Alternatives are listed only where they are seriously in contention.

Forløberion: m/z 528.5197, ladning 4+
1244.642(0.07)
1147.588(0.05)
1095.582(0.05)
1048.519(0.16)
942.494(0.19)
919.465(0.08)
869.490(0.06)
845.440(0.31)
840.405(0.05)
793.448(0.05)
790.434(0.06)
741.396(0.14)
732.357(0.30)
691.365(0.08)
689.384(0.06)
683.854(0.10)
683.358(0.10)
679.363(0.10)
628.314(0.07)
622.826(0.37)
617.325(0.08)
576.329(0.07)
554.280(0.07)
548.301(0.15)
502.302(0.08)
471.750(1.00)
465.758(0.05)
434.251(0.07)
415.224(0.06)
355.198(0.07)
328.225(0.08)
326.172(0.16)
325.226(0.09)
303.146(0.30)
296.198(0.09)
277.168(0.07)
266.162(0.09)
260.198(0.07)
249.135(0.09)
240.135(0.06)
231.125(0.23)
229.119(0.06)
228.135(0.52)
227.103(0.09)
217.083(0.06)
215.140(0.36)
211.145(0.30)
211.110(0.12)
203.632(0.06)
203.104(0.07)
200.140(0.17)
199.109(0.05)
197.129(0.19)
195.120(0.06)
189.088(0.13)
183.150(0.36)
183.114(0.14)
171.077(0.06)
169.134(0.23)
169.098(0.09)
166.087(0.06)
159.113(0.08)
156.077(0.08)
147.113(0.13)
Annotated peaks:
166.087,y1
303.146,y2
741.396,y6
869.490,y7
1095.582,y9
548.301,y9 2+
628.314,y10 2+
266.162,b2
434.251,b4
249.135,b2-NH3
Proposed sequence: KHPAFSSTC(+57.02)PEKPDIIHF [fairly high]
Precursor mass error: +9.0 ppm | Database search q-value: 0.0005 | Organism: Nematostella vectensis | Measured neutral mass: 2110.050 Da | Peptide ends: one end was not made by the enzyme

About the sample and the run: The specimen is from Nematostella vectensis. Sample conditions: material: whole polyps (3 females pooled); strain: North Carolina population; treatment: control (20 °C, normal conditions). The protein sample was treated with trypsin for digestion. Acquisition details: instrument Q Exactive, fragmentation HCD.